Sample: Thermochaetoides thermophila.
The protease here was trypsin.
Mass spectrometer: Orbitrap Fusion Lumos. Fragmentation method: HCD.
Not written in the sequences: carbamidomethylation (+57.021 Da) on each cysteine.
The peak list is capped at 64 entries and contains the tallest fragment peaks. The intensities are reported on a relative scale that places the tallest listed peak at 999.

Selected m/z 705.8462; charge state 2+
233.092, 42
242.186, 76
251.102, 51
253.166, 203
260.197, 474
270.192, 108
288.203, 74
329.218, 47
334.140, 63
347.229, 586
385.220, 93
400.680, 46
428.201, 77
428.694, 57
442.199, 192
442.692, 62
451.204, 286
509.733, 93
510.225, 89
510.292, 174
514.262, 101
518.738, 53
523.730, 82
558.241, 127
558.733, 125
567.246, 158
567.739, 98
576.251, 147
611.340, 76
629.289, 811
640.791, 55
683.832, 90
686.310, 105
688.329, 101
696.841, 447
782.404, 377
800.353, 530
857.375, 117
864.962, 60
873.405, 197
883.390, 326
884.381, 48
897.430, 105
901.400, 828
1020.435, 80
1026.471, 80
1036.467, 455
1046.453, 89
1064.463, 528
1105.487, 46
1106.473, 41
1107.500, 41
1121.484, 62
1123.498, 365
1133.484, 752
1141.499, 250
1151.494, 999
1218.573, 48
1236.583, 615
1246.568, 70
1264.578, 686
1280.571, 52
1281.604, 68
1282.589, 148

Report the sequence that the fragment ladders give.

Precursor m/z 705.8462, charge 2+, neutral mass 1409.678 Da.

We read the y series from the C-terminus, starting from water plus a proton (19.018):
y2 260.197: +241.179 = maybe K + L/I; order not shown
y3 347.229: +87.032 = S
y4 510.292: +163.063 = Y
y5 611.340: +101.048 = T
y7 782.404: +171.064 = maybe G + N; order not shown
y8 897.430: +115.026 = D
y9 1026.471: +129.041 = E
y10 1141.499: +115.028 = D
What remains between the final y ion and the whole peptide (MH+)? 269.19 = maybe L/I + R; order not shown

Take a proton (1.007) as the start and read the b series from the N-terminus:
b2 270.192: +269.185 = maybe L/I + R; order not shown
b3 385.220: +115.028 = D
b4 514.262: +129.042 = E
b5 629.289: +115.027 = D
b6 686.310: +57.021 = G
b7 800.353: +114.043 = N
b8 901.400: +101.047 = T
b9 1064.463: +163.063 = Y
b10 1151.494: +87.031 = S
b11 1264.578: +113.084 = L/I
Step from the last b ion to MH+ less water: 128.10 = K

Together the steps give (269.185 Da)DEDGNTYSLK, with each open stretch written as its mass. Each L may be isoleucine.

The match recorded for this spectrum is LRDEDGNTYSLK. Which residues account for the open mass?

269.185 Da is LR, whose residues add up to 269.185.
The peptide's calculated mass is 1409.679 Da.

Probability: 99%
Peaks accounted for: 1151.494 b10, 901.400 b8, 629.289 b5, 1133.484 b10-H2O, 1264.578 b11, 1236.583 a11, 347.229 y3, 800.353 b7, 1064.463 b9, 260.197 y2, 1036.467 a9, 696.841 prec-H2O^2+, 782.404 y7, 1123.498 y10-H2O, 883.390 b8-H2O, 451.204 b8^2+, 1141.499 y10, 253.166 b2-NH3, 873.405 a8, 442.199 b8-H2O^2+, 510.292 y4, 567.246 b10-H2O^2+, 576.251 b10^2+, 270.192 b2, 686.310 b6, 897.430 y8, 514.262 b4, 567.739 b10-NH3^2+, 385.220 b3, 1046.453 b9-H2O, 523.730 b9-H2O^2+, 1026.471 y9, 242.186 y2-H2O, 611.340 y5, 1246.568 b11-H2O, 442.692 b8-NH3^2+, 640.791 y11-NH3^2+, 1280.571 y11-NH3, 251.102 YS internal, 884.381 b8-NH3, 329.218 y3-H2O, 400.680 b7^2+, 233.092 YS-H2O internal